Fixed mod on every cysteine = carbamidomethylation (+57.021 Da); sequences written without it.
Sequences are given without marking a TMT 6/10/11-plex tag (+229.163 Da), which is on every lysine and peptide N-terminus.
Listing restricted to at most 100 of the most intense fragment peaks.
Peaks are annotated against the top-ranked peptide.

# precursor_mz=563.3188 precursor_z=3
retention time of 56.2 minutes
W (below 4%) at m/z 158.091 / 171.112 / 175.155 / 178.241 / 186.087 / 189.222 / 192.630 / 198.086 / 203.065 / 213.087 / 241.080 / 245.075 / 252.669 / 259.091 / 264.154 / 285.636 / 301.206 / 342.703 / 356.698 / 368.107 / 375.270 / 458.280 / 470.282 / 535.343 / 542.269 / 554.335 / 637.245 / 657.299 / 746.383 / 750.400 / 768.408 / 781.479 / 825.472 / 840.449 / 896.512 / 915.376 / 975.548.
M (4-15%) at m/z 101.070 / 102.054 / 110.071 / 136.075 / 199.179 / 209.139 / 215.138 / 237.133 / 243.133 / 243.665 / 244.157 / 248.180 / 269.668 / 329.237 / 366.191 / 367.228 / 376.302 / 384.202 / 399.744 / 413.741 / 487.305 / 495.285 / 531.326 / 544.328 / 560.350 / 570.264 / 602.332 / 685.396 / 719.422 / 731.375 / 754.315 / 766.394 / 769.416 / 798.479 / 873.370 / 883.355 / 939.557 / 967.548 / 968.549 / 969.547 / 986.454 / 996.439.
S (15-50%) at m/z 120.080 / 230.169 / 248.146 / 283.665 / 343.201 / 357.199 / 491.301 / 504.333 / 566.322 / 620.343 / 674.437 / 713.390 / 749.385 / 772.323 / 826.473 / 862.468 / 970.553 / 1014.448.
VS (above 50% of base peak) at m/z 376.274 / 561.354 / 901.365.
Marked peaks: 101.070 -> imm Q, 102.054 -> imm E, 110.071 -> imm H, 120.080 -> imm F, 215.138 -> internal LE-CO, 230.169 -> tag ion, 241.080 -> internal EE-H2O, 243.133 -> internal LE, 245.075 -> internal ED, 248.146 -> b2²⁺, 259.091 -> internal EE, 283.665 -> b3²⁺, 357.199 -> b4²⁺, 366.191 -> y4-H2O²⁺, 367.228 -> b1, 376.274 -> y1, 413.741 -> b5²⁺, 470.282 -> b6²⁺, 491.301 -> y2, 495.285 -> b2, 566.322 -> b3, 602.332 -> y3-H2O, 620.343 -> y3, 685.396 -> a4, 713.390 -> b4, 731.375 -> y4-H2O, 749.385 -> y4, 750.400 -> y4 iso1, 798.479 -> a5, 826.473 -> b5, 862.468 -> y5, 939.557 -> b6, 975.548 -> y6
First choice: HQAFLLEEDK
Probability: 0.99
Formula: C71[13C]8H124N16[15N]2O22
Bonds covered: 9 of 9
From protein: von Willebrand factor A domain containing 5A (VWA5A, A0ABI7Z450)
Taxon: Felis catus
Measured neutral mass: 1686.935 Da
Residues whose order the peaks leave open: none

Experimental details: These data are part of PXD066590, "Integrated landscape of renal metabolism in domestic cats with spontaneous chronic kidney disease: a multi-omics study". Species of origin: Felis catus. Experimental condition: material: kidney cortex. Enzyme: trypsin. These spectra were measured on Orbitrap Fusion Lumos.